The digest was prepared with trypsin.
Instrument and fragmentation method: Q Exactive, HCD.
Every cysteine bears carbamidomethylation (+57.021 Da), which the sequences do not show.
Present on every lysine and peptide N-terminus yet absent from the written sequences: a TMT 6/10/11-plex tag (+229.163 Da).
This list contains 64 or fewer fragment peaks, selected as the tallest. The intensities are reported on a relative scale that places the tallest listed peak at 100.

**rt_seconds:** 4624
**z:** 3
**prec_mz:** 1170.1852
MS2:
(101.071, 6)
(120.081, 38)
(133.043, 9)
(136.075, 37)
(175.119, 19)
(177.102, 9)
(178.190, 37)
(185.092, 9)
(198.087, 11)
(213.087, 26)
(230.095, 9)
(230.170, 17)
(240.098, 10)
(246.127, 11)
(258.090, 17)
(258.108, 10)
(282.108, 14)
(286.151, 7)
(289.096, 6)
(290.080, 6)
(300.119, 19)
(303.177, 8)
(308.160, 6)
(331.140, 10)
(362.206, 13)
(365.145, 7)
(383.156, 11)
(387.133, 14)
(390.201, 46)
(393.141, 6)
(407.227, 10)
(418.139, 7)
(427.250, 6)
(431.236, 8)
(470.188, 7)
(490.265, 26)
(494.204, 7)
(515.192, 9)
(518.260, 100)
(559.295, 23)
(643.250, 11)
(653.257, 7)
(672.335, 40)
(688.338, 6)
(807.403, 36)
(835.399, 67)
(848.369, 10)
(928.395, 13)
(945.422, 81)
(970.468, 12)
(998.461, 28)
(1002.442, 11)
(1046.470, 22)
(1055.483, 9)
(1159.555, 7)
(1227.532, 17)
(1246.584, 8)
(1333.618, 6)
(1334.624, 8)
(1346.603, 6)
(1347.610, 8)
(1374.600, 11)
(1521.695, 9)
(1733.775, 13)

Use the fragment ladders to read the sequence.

For precursor m/z 1170.1852 and charge 3+: neutral mass 3507.534 Da.

Starting from water plus a proton (19.018), the y series reads from the C-terminus:
y1 175.119: +156.101 = R
y2 303.177: +128.058 = Q
y3 431.236: +128.059 = Q
y4 559.295: +128.059 = Q
y5 688.338: +129.043 = E
y6 848.369: +160.031 = C(+57.02)
y7 945.422: +97.053 = P
y8 1046.470: +101.048 = T
y9 1159.555: +113.085 = L/I
y10 1246.584: +87.029 = S
y11 1333.618: +87.034 = S
y13 1521.695: +188.077 = a gap, perhaps G + M, or S + T
y15 1733.775: +212.080 = a gap, perhaps D + P
Last y ion to MH+: 1774.77 = a gap, not read here

Here is the b series, read from the N-terminus and starting from a proton (1.007):
b1 390.201: +389.194 = C(+57.02) with the terminal +229.16
b2 518.260: +128.059 = Q
b4 672.335: +154.075 = a gap, perhaps G + P
b5 835.399: +163.064 = Y
b6 998.461: +163.062 = Y
b7 1055.483: +57.022 = G
b9 1227.532: +172.049 = a gap, perhaps D + G
b10 1374.600: +147.068 = F

Between the cleavages of b 1374.600 and y 1733.775, by the precursor mass: 401.17 = a gap, not read here

That gives CQ[gap 154.075]YYG[gap 172.049]F[gap 401.17][gap 212.080][gap 188.077]SSLTPCEQQQR; these steps do not settle the rest. L = Leu or Ile.

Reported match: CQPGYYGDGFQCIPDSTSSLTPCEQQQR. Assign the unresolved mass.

154.075 Da is PG, whose residues add up to 154.074.
172.049 Da is DG, whose residues add up to 172.048.
401.17 Da is QC(+57.02)I, whose residues add up to 401.173.
212.080 Da is PD, whose residues add up to 212.080.
188.077 Da is ST, whose residues add up to 188.080.
Peptide mass: 3507.533 Da (calculated).

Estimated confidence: 99%
Peak annotations: imm. Q = 101.071; imm. F = 120.081; imm. C(cam) = 133.043; imm. Y = 136.075; y1 = 175.119; internal PD-CO = 185.092; internal PD = 213.087; internal PC-CO = 230.095; intact tag = 230.170; internal EQ-H2O = 240.098; internal PC = 258.090; internal EQ = 258.108; internal PDS-H2O = 282.108; y2-NH3 = 286.151; internal QC = 289.096; internal CE = 290.080; internal PDS = 300.119; y2 = 303.177; a1 = 362.206; internal PCE = 387.133; b1 = 390.201; internal YGDG = 393.141; internal CEQ = 418.139; y3 = 431.236; a2 = 490.265; internal PCEQ = 515.192; b2 = 518.260; y4 = 559.295; internal PCEQQ = 643.250; internal PGYYGD = 653.257; b4 = 672.335; y5 = 688.338; a5 = 807.403; b5 = 835.399; y6 = 848.369; y7-NH3 = 928.395; y7 = 945.422; a6 = 970.468; b6 = 998.461; y8 = 1046.470; b7 = 1055.483; y9 = 1159.555; b9 = 1227.532; y10 = 1246.584; y11 = 1333.618; y11 M+1 = 1334.624; a10 = 1346.603; a10 M+1 = 1347.610; b10 = 1374.600; y13 = 1521.695; y15 = 1733.775